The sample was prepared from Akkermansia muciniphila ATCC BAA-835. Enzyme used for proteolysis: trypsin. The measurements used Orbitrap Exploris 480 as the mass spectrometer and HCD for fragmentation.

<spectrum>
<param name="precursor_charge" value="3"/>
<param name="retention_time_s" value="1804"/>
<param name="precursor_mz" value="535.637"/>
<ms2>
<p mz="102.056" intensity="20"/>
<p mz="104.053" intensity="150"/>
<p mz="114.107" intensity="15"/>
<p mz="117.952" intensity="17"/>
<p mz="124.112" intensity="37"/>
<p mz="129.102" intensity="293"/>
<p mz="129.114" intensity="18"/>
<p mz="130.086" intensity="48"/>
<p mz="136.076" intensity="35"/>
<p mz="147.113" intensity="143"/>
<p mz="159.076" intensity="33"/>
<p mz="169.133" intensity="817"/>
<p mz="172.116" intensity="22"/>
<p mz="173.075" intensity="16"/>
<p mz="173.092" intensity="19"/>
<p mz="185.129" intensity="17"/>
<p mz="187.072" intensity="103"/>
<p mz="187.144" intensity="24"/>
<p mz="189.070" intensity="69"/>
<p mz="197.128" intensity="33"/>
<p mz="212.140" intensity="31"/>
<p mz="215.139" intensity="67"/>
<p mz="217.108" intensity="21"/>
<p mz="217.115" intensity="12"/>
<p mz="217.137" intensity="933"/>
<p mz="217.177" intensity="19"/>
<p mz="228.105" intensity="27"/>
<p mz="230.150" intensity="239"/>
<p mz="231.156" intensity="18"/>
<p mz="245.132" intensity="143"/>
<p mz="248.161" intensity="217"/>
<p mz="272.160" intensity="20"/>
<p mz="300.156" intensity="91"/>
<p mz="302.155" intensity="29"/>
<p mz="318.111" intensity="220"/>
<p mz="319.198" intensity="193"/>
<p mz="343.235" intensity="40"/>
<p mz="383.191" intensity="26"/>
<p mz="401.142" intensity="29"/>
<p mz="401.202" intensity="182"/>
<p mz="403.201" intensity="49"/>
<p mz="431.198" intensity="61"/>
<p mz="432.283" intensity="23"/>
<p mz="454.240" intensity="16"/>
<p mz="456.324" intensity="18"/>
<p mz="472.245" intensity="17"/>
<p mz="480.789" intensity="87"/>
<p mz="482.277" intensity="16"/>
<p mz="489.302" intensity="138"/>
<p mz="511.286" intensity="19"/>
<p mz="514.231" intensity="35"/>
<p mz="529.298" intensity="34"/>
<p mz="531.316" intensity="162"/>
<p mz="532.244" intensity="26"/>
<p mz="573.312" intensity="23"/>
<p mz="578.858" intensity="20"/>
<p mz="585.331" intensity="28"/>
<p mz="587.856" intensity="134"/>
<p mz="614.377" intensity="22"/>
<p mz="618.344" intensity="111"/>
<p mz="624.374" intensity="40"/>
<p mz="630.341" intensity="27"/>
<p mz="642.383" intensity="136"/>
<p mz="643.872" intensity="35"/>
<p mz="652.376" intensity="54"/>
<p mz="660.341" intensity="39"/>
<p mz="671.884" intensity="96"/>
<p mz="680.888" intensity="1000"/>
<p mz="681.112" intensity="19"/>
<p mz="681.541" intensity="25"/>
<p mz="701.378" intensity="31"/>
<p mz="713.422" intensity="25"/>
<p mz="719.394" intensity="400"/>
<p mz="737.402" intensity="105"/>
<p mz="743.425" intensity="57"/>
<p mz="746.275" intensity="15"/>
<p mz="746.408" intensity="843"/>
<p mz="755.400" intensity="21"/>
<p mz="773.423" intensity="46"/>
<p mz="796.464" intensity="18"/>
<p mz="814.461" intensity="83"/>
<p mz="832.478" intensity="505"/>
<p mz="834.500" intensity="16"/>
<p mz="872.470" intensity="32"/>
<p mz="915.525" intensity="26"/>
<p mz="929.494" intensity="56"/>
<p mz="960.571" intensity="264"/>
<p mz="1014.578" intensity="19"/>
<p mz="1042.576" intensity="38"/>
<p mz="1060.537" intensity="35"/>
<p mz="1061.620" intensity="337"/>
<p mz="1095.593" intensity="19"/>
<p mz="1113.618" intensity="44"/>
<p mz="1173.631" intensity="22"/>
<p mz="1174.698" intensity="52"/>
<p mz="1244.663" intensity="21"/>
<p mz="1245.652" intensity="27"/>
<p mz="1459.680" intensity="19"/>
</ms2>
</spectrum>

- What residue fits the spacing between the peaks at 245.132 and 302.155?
  Between the peaks lies a gap of 57.023, matching glycine (G), for which the residue mass is 57.021.

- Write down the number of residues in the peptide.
  15 residues.

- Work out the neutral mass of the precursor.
  1603.889 Da, where the mass equals 3 times (m/z − 1.00728).

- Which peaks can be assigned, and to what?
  [(147.11, "y1"), (248.16, "y2"), (319.20, "y3"), (432.28, "y4"), (489.30, "y5"), (618.34, "y6"), (719.39, "y7"), (832.48, "y8"), (960.57, "y9"), (480.79, "y9++"), (1061.62, "y10"), (531.32, "y10++"), (1174.70, "y11"), (587.86, "y11++"), (652.38, "y12++"), (680.89, "y13++"), (746.41, "y14++"), (245.13, "b2"), (302.16, "b3"), (431.20, "b4"), (773.42, "b7"), (129.10, "y1-H2O"), (130.09, "y1-NH3"), (230.15, "y2-H2O"), (701.38, "y7-H2O"), (814.46, "y8-H2O"), (671.88, "y13-H2O++"), (737.40, "y14-H2O++"), (217.14, "a2"), (403.20, "a4"), (159.08, "internal GE-CO"), (173.09, "internal AT"), (185.13, "internal IA"), (187.07, "internal GE"), (187.14, "internal IT-CO"), (189.07, "internal MG"), (197.13, "internal IT-H2O"), (215.14, "internal IT"), (300.16, "internal GEI"), (318.11, "internal MGE"), (343.24, "internal ITK"), (401.20, "internal GEIT"), (102.06, "Imm-E"), (104.05, "Imm-M")]

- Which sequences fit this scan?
  IMGEITKITEGIATK
Est. probability: 99%

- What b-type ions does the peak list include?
  b2, b3, b4 and b7.

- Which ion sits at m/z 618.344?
  Assignment for m/z 618.344: y6, i.e. the last 6 residues (EGIATK), charge 1+.